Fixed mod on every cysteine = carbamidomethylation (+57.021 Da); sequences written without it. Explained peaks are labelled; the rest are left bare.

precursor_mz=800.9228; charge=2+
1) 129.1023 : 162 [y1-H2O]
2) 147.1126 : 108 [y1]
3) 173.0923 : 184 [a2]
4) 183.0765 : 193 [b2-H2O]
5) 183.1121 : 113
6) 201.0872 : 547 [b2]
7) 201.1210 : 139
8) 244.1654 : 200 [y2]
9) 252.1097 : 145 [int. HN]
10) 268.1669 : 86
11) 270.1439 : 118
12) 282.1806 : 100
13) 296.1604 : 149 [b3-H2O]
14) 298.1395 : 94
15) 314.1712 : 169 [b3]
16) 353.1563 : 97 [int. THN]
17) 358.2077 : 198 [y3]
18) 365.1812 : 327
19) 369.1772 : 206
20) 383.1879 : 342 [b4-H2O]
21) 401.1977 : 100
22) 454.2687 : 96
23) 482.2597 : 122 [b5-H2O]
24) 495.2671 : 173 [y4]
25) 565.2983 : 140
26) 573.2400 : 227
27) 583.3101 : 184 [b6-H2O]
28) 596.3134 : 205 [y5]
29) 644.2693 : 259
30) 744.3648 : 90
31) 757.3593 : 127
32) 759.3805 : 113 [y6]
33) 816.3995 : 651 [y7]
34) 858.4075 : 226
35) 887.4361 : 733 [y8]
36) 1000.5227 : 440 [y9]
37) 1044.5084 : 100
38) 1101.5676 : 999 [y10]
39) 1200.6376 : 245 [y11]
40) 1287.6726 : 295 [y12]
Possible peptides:
#1 EALSVTLAGYTHNPK (confidence 99%)
Monoisotopic mass: 1599.8257 Da
Mass error: +3.4 ppm
Intensity explained: 72%
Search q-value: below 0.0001
Protein: Uncharacterized protein (HCBAA847_0742, A0AAI8QGP9)
Protein positions: 54-68
Species: Helicobacter cinaedi
Neutral mass: 1599.831 Da
Order not fixed by the main ion series: E1-A2

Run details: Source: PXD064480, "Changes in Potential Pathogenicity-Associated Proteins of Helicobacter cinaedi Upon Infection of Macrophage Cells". Species: Helicobacter cinaedi CCUG 18818 = ATCC BAA-847. Sample details: strain: ATCC BAA-847. Proteolysis was carried out with trypsin. Instrument = Q Exactive HF.